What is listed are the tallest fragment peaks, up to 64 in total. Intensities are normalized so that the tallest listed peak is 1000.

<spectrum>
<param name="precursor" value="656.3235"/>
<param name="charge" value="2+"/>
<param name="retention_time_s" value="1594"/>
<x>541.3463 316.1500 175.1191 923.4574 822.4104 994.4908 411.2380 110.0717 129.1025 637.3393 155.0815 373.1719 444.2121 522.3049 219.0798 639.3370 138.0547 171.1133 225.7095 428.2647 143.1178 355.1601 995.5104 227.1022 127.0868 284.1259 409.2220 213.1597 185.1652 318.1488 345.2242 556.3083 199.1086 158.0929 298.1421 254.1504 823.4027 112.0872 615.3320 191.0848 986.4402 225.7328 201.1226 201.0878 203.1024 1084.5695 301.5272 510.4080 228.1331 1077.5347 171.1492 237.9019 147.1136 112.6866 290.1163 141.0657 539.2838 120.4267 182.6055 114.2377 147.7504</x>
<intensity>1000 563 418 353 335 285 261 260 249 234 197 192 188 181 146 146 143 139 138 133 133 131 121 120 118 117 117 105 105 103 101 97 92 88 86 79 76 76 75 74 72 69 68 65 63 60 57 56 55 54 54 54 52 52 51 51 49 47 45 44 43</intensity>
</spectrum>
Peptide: VAM[Oxidation]ATGQDLYAR
Estimated confidence: near certain
Other possibilities: none found
Mods: oxidation on M3
Molecular formula: C55H90N16O19S
Explained intensity: 30%
Backbone bonds with an ion: 8 of 11
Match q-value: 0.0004
Source protein: AIM24 family protein (OGH68_24295, A0ABY6IBN2)
Taxon: Streptomyces peucetius
Neutral mass: 1310.632 Da
Order not fixed by the main ion series: V1-A2, G6-Q7, Y10-A11
Peak annotations:
ion	m/z
imm(R-NH3)	112.0872
a2	143.1178
y1-NH3	158.0929
b2	171.1133
y1	175.1191
b3-CH4SO	254.1504
internal AM[Oxidation]A	290.1163
b3	318.1488
y3	409.2220
y4	522.3049
y5	637.3393
y7	822.4104
y8	923.4574
y9	994.4908
y10-CH4SO	1077.5347

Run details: Source organism: Streptomyces peucetius subsp. caesius. Cleaved with trypsin. Fragmentation was carried out by HCD, with Q Exactive HF as the instrument.